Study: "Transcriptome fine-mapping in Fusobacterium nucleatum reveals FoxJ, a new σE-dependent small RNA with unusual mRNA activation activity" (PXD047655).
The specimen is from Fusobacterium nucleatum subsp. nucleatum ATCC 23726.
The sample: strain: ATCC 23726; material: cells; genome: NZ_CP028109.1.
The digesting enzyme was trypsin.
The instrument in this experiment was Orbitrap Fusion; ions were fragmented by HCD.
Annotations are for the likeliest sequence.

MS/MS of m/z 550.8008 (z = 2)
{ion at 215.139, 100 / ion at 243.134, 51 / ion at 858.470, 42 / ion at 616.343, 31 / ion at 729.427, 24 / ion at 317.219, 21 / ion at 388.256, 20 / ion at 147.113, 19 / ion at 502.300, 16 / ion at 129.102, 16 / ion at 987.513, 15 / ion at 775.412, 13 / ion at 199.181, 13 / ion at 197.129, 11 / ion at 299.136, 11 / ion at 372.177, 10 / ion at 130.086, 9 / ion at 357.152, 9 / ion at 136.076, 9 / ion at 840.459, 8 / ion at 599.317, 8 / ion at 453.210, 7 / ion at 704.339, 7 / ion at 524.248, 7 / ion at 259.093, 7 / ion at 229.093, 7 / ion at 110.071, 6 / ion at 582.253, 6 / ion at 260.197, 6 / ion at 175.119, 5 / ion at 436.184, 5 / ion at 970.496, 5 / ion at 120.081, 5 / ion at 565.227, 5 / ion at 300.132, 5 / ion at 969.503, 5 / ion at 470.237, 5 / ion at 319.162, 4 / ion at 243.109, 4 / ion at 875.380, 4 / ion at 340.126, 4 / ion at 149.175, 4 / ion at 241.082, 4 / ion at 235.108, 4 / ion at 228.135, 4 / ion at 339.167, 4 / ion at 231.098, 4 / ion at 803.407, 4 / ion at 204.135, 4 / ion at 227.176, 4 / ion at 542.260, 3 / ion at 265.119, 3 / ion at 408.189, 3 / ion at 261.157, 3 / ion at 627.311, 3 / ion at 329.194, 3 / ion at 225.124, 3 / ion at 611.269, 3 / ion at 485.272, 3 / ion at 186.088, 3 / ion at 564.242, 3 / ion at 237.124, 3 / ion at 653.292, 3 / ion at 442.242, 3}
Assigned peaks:
147.113	y1 +K
260.197	y2 +I
317.219	y3 +G
388.256	y4 +A
502.300	y5 +N
616.343	y6 +N
729.427	y7 +L
858.470	y8 +E
987.513	y9 +E
243.134	b2 +LE
372.177	b3 +E
129.102	y1-H2O
130.086	y1-NH3
485.272	y5-NH3
599.317	y6-NH3
840.459	y8-H2O
969.503	y9-H2O
225.124	b2-H2O
215.139	a2
186.088	int(NA)
228.135	int(LN)
229.093	int(NN)
231.098	int(EE-CO)
241.082	int(EE-H2O)
243.109	int(NAG)
259.093	int(EE)
300.132	int(NNA)
357.152	int(NNAG)
Possible identities:
- LEELNNAGIK (confident, 99%)
Modified residues: none
Monoisotopic mass: 1099.5873 Da
Precursor error: -0.3 ppm
Explained intensity: 70%
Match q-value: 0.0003
Taxon: Fusobacterium nucleatum
Residues whose order the peaks leave open: none